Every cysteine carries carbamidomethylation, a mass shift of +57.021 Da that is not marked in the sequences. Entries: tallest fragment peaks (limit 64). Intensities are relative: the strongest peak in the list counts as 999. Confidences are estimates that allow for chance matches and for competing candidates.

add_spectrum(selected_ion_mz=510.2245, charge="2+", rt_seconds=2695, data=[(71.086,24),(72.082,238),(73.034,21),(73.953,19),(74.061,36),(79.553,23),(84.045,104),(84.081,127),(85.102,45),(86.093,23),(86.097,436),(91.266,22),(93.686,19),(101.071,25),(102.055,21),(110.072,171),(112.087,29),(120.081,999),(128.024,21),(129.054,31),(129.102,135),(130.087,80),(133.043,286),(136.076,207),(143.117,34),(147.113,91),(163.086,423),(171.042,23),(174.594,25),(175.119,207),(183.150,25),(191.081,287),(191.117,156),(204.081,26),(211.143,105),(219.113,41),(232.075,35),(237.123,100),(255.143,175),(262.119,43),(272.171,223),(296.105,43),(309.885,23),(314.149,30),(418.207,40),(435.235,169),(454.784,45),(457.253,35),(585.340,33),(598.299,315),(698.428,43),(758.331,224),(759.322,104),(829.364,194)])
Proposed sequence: (carb)-FACYYPR 99%
Mods: carbamylation on the N-terminus | Molecular formula: C47H62N12O12S | Monoisotopic mass: 1018.4331 Da | Mass error: +1.3 ppm | Intensity explained: 60% | Bonds covered: 6 of 6
Labelled peaks: 175.119 (y1+ +R); 272.171 (y2+ +P); 435.235 (y3+ +Y); 598.299 (y4+ +Y); 758.331 (y5+ +C); 829.364 (y6+ +A); 191.081 (b1+ +(carb)-F); 262.119 (b2+ +A); 255.143 (y2-NH3+); 418.207 (y3-NH3+); 163.086 (a1+); 204.081 (int. AC-CO); 232.075 (int. AC); 112.087 (immonium R-NH3); 120.081 (immonium F); 133.043 (immonium C(cam)); 136.076 (immonium Y)

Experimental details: Origin (species): Homo sapiens. The peptides result from digestion with trypsin. Fragmentation used: HCD.